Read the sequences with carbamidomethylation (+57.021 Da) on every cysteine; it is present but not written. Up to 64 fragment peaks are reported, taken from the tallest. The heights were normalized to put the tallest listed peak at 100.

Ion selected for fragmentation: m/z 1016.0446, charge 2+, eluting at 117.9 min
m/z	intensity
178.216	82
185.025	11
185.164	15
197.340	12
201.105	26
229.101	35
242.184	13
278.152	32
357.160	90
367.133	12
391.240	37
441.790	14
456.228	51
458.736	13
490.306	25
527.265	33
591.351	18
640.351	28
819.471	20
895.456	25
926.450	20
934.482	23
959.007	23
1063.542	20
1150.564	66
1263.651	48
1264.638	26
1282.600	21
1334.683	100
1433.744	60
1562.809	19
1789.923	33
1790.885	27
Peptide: LKPMQVALSEDDLTVLMK
How sure: 0.99
Mods: none
Error: -2.2 ppm
Explained intensity: 73%
Bond coverage: 12 of 17
Residues whose order the peaks leave open: L1-K2, P3-Q5, D12-L13, M17-K18
Peak labels: [(1334.683, "y12"), (357.160, "internal PMQ"), (1150.564, "y10"), (1433.744, "y13"), (456.228, "internal PMQV"), (1263.651, "y11"), (391.240, "y3"), (229.101, "internal PM"), (527.265, "internal PMQVA"), (1789.923, "y16"), (278.152, "y2"), (640.351, "internal PMQVAL"), (201.105, "internal PM-CO"), (895.456, "y16^2"), (490.306, "y4"), (934.482, "y8"), (819.471, "y7"), (1063.542, "y9"), (591.351, "y5"), (242.184, "b2")]

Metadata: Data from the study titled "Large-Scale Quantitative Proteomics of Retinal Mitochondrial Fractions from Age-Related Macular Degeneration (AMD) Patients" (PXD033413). This one is from Homo sapiens. Sample details: material: retinal pigment epithelium, organelle-enriched fraction; clinical group: no AMD (Minnesota Grading System stage 1). Enzymatic digestion was performed using trypsin. What were the spectra measured on? Orbitrap Fusion Lumos.